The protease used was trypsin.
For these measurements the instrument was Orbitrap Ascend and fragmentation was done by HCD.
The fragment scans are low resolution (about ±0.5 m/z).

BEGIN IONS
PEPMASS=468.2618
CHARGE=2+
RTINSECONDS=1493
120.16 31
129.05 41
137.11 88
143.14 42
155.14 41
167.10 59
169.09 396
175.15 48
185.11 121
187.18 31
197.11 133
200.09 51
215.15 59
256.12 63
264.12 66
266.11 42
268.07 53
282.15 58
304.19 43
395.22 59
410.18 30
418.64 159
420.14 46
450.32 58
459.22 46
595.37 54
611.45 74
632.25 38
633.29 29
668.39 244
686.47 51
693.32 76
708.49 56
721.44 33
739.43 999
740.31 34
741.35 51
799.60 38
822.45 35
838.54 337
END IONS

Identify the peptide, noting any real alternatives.
PVAGSELPR[Label:13C(6)15N(4)] [0.99]

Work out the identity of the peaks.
{"y1 +R[Label:13C(6)15N(4)]": 185.11, "y2 +P": 282.15, "y3 +L": 395.22, "y5 +SE": 611.45, "y6 +G": 668.39, "y7 +A": 739.43, "y8 +V": 838.54, "b2 +PV": 197.11, "b3 +A": 268.07, "y1-H2O": 167.10, "y2-H2O": 264.12, "y7-H2O": 721.44, "a2": 169.09, "precursor-H2O^2": 459.22, "y7 isotope": 740.31}

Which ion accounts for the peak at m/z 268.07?
The peak at m/z 268.07 is the ion b3, which here means the first 3 residues (PVA), charge 1+.

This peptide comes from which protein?
Thymidylate synthase (TYMS, P04818), residues 2 to 10.

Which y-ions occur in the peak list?
y1, y2, y3, y5, y6, y7 and y8.